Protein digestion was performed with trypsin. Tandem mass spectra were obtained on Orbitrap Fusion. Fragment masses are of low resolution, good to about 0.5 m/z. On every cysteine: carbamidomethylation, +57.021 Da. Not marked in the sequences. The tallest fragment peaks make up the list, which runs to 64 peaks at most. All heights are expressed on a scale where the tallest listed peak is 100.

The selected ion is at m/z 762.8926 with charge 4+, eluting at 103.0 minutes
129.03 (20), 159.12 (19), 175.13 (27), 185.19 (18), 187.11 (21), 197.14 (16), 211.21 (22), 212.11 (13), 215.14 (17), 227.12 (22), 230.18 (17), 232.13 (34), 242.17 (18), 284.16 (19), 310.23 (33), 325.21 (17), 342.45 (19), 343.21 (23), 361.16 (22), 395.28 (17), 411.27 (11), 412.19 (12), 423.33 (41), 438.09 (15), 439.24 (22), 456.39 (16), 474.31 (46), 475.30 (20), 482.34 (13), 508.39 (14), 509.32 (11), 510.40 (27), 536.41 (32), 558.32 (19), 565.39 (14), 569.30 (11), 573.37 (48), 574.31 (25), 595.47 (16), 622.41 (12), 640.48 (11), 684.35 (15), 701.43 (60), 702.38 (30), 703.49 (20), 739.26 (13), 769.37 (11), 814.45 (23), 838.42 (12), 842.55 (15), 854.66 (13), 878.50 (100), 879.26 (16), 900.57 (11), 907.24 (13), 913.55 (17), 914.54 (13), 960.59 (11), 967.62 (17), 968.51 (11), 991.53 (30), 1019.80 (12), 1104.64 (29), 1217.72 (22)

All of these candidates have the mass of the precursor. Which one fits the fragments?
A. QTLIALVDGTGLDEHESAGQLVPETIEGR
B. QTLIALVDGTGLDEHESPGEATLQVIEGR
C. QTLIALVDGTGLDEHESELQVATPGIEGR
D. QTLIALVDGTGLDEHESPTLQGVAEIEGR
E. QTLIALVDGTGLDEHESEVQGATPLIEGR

QTLIALVDGTGLDEHESPGEATLQVIEGR, choice B. The b and y ions that match come to 11 for A, 15 for B, 10 for C, 11 for D and 13 for E.

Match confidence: 0.99
Labelled peaks:
ion	m/z
y1	175.13
y2-NH3	215.14
b2	230.18
y2	232.13
b3-H2O	325.21
b3	343.21
y3	361.16
b4-NH3	439.24
y4	474.31
y10²⁺	558.32
y5	573.37
b6-H2O	622.41
b6	640.48
y6-NH3	684.35
y6	701.43
y6 iso1	702.38
y7	814.45
b19²⁺	967.62